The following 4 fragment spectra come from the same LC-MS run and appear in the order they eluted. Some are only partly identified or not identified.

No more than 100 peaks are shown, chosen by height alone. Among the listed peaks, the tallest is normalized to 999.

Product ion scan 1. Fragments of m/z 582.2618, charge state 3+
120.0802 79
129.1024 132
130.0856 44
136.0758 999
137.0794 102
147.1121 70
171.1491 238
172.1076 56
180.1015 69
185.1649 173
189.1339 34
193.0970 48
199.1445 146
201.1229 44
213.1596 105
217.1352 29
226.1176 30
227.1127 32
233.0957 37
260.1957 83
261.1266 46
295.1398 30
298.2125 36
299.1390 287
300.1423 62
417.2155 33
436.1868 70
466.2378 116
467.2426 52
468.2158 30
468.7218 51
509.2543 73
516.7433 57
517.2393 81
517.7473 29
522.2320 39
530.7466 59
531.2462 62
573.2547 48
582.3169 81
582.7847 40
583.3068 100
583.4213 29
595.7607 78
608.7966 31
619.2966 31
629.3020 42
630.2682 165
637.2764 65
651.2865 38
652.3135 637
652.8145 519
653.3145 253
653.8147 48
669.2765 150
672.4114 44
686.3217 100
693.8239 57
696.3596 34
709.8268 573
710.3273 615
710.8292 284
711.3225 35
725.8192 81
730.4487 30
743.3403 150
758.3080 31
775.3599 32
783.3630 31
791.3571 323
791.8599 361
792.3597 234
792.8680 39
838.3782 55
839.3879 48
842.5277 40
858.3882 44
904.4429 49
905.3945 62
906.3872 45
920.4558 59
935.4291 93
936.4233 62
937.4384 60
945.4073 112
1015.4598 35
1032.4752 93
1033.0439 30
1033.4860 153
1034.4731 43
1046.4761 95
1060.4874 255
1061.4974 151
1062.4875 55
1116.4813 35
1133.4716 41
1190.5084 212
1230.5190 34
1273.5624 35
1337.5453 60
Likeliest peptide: YYDSRPGGYGYGYGR[Methyl] - 85%
Mods: methylation on R15; Chemical formula: C80H105N21O24; Cleavages seen: 9 of 14; Observed mass: 1743.764 Da
Fragment assignments:
| m/z | ion |
|---|---|
| 136.0758 | immonium Y |
| 137.0794 | immonium Y+i |
| 172.1076 | y1-NH3 |
| 189.1339 | y1 |
| 299.1390 | a2 |
| 300.1423 | a2+i |
| 466.2378 | y4 |
| 467.2426 | y4+i |
| 522.2320 | y10-NH3^2 |
| 530.7466 | y10^2 |
| 531.2462 | y10^2+i |
| 608.7966 | y11^2 |
| 629.3020 | y5 |
| 652.3135 | y12^2 |
| 652.8145 | y12^2+i |
| 653.3145 | y12^2+2i |
| 653.8147 | y12^2+3i |
| 686.3217 | y6 |
| 709.8268 | y13^2 |
| 710.3273 | y13^2+i |
| 710.8292 | y13^2+2i |
| 791.3571 | y14^2 |
| 791.8599 | y14^2+i |
| 792.3597 | y14^2+2i |
| 792.8680 | y14^2+3i |
| 1060.4874 | y10 |
| 1061.4974 | y10+i |
| 1116.4813 | b10 |

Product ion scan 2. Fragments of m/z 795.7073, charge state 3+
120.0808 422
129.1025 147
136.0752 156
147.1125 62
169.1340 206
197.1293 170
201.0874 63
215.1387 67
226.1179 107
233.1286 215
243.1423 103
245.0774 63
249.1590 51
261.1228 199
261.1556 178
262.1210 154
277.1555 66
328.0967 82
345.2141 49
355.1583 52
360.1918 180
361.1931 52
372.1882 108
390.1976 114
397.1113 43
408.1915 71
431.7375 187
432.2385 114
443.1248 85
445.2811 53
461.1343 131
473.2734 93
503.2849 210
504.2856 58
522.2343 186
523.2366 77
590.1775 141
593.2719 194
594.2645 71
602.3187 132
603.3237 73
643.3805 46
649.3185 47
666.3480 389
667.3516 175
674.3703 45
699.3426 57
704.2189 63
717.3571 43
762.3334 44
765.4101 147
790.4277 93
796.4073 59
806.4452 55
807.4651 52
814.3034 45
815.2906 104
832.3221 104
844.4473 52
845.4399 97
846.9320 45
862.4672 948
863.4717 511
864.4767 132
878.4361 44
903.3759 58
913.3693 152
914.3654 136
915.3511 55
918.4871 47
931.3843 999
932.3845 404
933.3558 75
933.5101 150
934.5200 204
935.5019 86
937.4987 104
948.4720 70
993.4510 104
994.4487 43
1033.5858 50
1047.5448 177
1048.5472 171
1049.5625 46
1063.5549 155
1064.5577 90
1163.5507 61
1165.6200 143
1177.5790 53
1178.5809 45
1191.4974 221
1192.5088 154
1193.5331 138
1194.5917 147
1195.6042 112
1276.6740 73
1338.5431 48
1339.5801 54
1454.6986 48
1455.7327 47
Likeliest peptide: C[Pyro-carbamidomethyl]TTDENKVPYFNAPVYLENK - 70%
Observed mass: 2384.100 Da
Fragment assignments:
| m/z | ion |
|---|---|
| 120.0808 | immonium F |
| 129.1025 | y1-H2O |
| 136.0752 | immonium Y |
| 147.1125 | y1 |
| 169.1340 | int. VP-CO |
| 197.1293 | int. VP |
| 233.1286 | int. PY-CO |
| 243.1423 | y4-H2O^2 |
| 245.0774 | int. DE |
| 249.1590 | int. YL-CO |
| 261.1228 | int. PY |
| 261.1556 | y2 |
| 262.1210 | int. FN |
| 277.1555 | int. YL |
| 328.0967 | b3-H2O |
| 360.1918 | int. VPY |
| 361.1931 | int. VPY+i |
| 372.1882 | y3-H2O |
| 390.1976 | y3 |
| 408.1915 | int. PYF |
| 431.7375 | y7^2 |
| 432.2385 | y7^2+i |
| 443.1248 | b4-H2O |
| 461.1343 | b4 |
| 473.2734 | int. PVYL |
| 503.2849 | y4 |
| 504.2856 | y4+i |
| 522.2343 | int. PYFN |
| 523.2366 | int. PYFN+i |
| 590.1775 | b5 |
| 593.2719 | int. PYFNA |
| 602.3187 | int. PVYLE |
| 603.3237 | int. PVYLE+i |
| 649.3185 | y5-NH3 |
| 666.3480 | y5 |
| 667.3516 | y5+i |
| 704.2189 | b6 |
| 762.3334 | b13^2 |
| 765.4101 | y6 |
| 814.3034 | b7-H2O |
| 815.2906 | b7-NH3 |
| 832.3221 | b7 |
| 844.4473 | y7-H2O |
| 845.4399 | y7-NH3 |
| 862.4672 | y7 |
| 863.4717 | y7+i |
| 864.4767 | y7+2i |
| 913.3693 | b8-H2O |
| 914.3654 | b8-H2O+i |
| 931.3843 | b8 |
| 932.3845 | b8+i |
| 933.5101 | y8 |
| 1047.5448 | y9 |
| 1048.5472 | y9+i |
| 1177.5790 | y10-NH3 |
| 1178.5809 | y10-NH3+i |
| 1191.4974 | b10 |
| 1192.5088 | b10+i |

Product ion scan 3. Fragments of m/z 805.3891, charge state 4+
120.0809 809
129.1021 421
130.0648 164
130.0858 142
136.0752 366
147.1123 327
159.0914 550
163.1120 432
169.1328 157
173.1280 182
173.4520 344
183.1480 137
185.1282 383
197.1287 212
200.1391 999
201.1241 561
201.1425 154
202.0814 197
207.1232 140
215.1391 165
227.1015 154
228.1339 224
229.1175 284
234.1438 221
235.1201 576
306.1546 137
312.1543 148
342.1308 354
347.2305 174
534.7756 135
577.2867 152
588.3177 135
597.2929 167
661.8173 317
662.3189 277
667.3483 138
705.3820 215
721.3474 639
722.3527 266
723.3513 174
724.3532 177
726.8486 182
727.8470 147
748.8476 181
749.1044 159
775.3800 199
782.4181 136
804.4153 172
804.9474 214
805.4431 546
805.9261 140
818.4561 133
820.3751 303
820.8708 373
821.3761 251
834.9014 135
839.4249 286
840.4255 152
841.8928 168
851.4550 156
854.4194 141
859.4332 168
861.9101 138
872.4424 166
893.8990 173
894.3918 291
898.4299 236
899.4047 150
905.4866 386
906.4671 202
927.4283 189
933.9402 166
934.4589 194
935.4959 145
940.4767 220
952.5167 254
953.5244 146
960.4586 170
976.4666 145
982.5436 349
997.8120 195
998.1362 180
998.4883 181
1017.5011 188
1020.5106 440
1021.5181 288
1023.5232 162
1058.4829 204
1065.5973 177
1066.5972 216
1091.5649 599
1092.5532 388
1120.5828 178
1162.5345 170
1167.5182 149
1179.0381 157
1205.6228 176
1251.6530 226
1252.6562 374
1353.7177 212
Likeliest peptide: NIPHAFITHFNQEMADM[Oxidation]IADSLKDDLSK via the M+1 peak - 75%; else NIPHAFITHFNQEM[Oxidation]ADMIADSLKDDLSK via the M+1 peak - 20%
Observed mass: 3217.527 Da (M+1 peak)
Fragment assignments (first sequence):
| m/z | ion |
|---|---|
| 120.0809 | immonium F |
| 129.1021 | y1-H2O |
| 130.0858 | y1-NH3 |
| 147.1123 | y1 |
| 200.1391 | a2 |
| 201.1425 | a2+i |
| 228.1339 | b2 |
| 234.1438 | y2 |
| 306.1546 | int. PHA |
| 347.2305 | y3 |
| 577.2867 | y5 |
| 667.3483 | y12-H2O^2 |
| 705.3820 | y6 |
| 775.3800 | b13^2 |
| 818.4561 | y7 |
| 834.9014 | y15^2 |
| 899.4047 | y16^2 |
| 905.4866 | y8 |
| 933.9402 | b16^2 |
| 1020.5106 | y9 |
| 1021.5181 | y9+i |
| 1091.5649 | y10 |
| 1162.5345 | y20^2 |

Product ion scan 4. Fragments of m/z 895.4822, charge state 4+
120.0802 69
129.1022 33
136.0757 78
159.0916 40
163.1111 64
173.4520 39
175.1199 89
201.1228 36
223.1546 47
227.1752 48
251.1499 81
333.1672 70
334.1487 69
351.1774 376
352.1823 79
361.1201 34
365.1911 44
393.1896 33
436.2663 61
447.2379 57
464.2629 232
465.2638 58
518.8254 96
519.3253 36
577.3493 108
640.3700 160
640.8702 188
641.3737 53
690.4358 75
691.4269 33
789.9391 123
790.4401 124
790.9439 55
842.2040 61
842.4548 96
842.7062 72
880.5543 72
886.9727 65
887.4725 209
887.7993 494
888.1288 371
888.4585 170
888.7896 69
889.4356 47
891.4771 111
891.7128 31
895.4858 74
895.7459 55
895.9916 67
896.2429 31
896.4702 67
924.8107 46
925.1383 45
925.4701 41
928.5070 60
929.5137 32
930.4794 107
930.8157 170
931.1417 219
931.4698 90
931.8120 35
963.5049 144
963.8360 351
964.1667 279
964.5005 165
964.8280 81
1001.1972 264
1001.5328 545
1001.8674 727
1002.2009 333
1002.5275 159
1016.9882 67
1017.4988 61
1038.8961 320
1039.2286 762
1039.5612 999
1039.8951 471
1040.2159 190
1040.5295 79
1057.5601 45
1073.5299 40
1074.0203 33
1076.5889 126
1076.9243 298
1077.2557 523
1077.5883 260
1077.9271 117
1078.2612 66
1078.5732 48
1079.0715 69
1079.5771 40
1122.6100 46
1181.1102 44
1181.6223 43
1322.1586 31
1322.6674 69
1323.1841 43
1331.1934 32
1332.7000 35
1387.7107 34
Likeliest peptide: VNHLILVEPWGFPERPDLADQDRPIPVWIR via the M+1 peak - 90%
Mods: none; Chemical formula: C167H253N45O43; Cleavages seen: 11 of 29; Observed mass: 3577.900 Da (M+1 peak)
Fragment assignments:
| m/z | ion |
|---|---|
| 120.0802 | immonium F |
| 159.0916 | immonium W |
| 175.1199 | y1 |
| 333.1672 | b3-H2O |
| 334.1487 | b3-NH3 |
| 351.1774 | b3 |
| 352.1823 | b3+i |
| 436.2663 | a4 |
| 447.2379 | b4-NH3 |
| 464.2629 | b4 |
| 465.2638 | b4+i |
| 518.8254 | y8^2 |
| 519.3253 | y8^2+i |
| 577.3493 | b5 |
| 640.3700 | y10^2 |
| 640.8702 | y10^2+i |
| 641.3737 | y10^2+2i |
| 690.4358 | b6 |
| 789.9391 | y13^2 |
| 790.4401 | y13^2+i |
| 790.9439 | y13^2+2i |
| 880.5543 | y7 |
| 886.9727 | y15-H2O^2 |
| 887.4725 | y22^3 |
| 887.7993 | y22^3+i |
| 888.1288 | y22^3+2i |
| 888.4585 | y22^3+3i |
| 930.4794 | y23^3 |
| 930.8157 | y23^3+i |
| 963.5049 | y24^3 |
| 963.8360 | y24^3+i |
| 964.1667 | y24^3+2i |
| 964.5005 | y24^3+3i |
| 1001.1972 | y25^3 |
| 1001.5328 | y25^3+i |
| 1001.8674 | y25^3+2i |
| 1002.2009 | y25^3+3i |
| 1038.8961 | y26^3 |
| 1039.2286 | y26^3+i |
| 1039.5612 | y26^3+2i |
| 1039.8951 | y26^3+3i |
| 1076.5889 | y27^3 |
| 1076.9243 | y27^3+i |
| 1077.2557 | y27^3+2i |
| 1077.5883 | y27^3+3i |
| 1078.5732 | y18-NH3^2 |
| 1079.0715 | y18-NH3^2+i |
| 1079.5771 | y18-NH3^2+2i |

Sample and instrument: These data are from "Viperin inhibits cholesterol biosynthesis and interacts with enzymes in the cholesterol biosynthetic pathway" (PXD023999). The specimen is from Homo sapiens. The sample: strain: HEK293T; material: cells; genotype: 3x-FLAG-viperin overexpression; treatment: anti-FLAG pull-down; extract: anti-FLAG immunoprecipitation. Enzyme: trypsin. Fragmentation by HCD; spectra measured on Orbitrap Fusion.